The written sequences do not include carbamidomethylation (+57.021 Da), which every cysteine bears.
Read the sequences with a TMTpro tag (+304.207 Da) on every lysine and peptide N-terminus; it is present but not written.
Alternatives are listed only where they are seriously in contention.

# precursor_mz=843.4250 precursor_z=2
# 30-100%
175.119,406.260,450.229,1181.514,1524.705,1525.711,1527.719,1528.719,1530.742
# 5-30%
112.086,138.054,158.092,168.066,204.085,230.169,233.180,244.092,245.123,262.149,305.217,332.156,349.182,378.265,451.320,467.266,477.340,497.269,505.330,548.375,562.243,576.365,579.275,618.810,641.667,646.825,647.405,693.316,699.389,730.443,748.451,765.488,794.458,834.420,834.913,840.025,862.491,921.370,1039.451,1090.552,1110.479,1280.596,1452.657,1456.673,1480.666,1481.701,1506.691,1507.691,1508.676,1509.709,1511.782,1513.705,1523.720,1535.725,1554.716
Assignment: TVAATNMNETSSR [99%]
Mods: only the fixed ones
Formula: C61[13C]7H117N19[15N]2O26S
Calculated monoisotopic mass: 1684.8375 Da
Explained intensity: 46%
Backbone bonds with an ion: 12 of 12
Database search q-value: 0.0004
Measured neutral mass: 1684.835 Da
Residues whose order the peaks leave open: none
Ion assignments:
  406.26 b1
  450.23 y4
  1181.51 y11
  175.12 y1
  505.33 b2
  1280.60 y12
  1039.45 y9
  576.37 b3
  862.49 b6
  748.45 b5
  1110.48 y10
  112.09 imm. R-NH3
  579.28 y5
  647.41 b4
  477.34 a2
  548.38 a3
  693.32 y6
  378.27 a1
  730.44 b5-H2O
  921.37 y8-NH3
  262.15 y2
  834.91 precursor-NH3++
  332.16 y3-NH3
  1090.55 b8-NH3
  158.09 y1-NH3
  245.12 y2-NH3
  834.42 precursor-H2O++
  349.18 y3
  244.09 internal NE
  562.24 y5-NH3

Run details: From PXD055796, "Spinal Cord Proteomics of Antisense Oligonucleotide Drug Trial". Derived from Homo sapiens. Sample conditions: run type: fraction series; material: spinal cord tissue; extract: high-pH reversed-phase peptide fraction; fraction: 58. Digestion was done with trypsin. Instrument and fragmentation method: Orbitrap Astral, HCD.